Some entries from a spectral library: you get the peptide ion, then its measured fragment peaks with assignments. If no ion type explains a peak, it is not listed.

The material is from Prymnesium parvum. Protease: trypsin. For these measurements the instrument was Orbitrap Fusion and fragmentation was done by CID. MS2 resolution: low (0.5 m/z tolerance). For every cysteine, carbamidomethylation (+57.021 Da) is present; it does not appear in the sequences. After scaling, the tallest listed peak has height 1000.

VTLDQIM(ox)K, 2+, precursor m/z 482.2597
147.2 [58] "y1"
173.1 [226] "a2"
183.1 [72] "b2-H2O"
201.2 [393] "b2"
294.2 [93] "y2"
296.2 [213] "b3-H2O"
382.2 [216] "y6++"
429.2 [88] "b4"
432.7 [97] "y7++"
473.3 [605] "precursor-H2O++"
535.3 [106] "y4"
650.3 [444] "y5"
651.3 [105] "y5 iso1"
670.3 [53] "b6"
763.4 [1000] "y6"
789.4 [41] "a7"
799.5 [48] "b7-H2O"
817.4 [156] "b7"
818.4 [42] "b7 iso1"
864.5 [119] "y7"
865.6 [33] "y7 iso1"
Confidence: confident, 99%